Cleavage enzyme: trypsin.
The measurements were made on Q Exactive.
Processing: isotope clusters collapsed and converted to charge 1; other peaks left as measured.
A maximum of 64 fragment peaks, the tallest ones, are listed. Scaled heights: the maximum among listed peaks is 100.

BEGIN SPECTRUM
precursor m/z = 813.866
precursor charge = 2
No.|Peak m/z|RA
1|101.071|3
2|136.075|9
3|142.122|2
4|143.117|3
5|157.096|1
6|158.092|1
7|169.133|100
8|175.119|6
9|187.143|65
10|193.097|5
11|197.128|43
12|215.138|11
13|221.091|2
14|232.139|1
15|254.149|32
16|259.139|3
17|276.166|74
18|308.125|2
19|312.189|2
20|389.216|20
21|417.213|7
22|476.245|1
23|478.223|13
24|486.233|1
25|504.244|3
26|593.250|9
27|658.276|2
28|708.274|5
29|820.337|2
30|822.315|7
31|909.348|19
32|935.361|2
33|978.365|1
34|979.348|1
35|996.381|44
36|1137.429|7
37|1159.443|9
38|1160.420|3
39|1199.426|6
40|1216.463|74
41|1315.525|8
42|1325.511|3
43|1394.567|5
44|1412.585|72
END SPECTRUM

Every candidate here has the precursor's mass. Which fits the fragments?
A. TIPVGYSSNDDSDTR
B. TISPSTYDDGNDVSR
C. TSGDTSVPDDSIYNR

Final answer: A, TIPVGYSSNDDSDTR. Matched fragment ions of the b and y series: 15 for A, 4 for B and 1 for C.

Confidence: high
Peaks accounted for: 175.119 [y1]; 276.166 [y2]; 478.223 [y4]; 593.250 [y5]; 708.274 [y6]; 822.315 [y7]; 909.348 [y8]; 996.381 [y9]; 1159.443 [y10]; 1216.463 [y11]; 1315.525 [y12]; 658.276 [y12++]; 1412.585 [y13]; 215.138 [b2]; 312.189 [b3]; 158.092 [y1-NH3]; 259.139 [y2-NH3]; 978.365 [y9-H2O]; 979.348 [y9-NH3]; 1199.426 [y11-NH3]; 1394.567 [y13-H2O]; 197.128 [b2-H2O]; 187.143 [a2]; 157.096 [int VG]; 193.097 [int GY-CO]; 221.091 [int GY]; 254.149 [int PVG]; 308.125 [int GYS]; 417.213 [int PVGY]; 504.244 [int PVGYS]; 136.075 [Y immonium]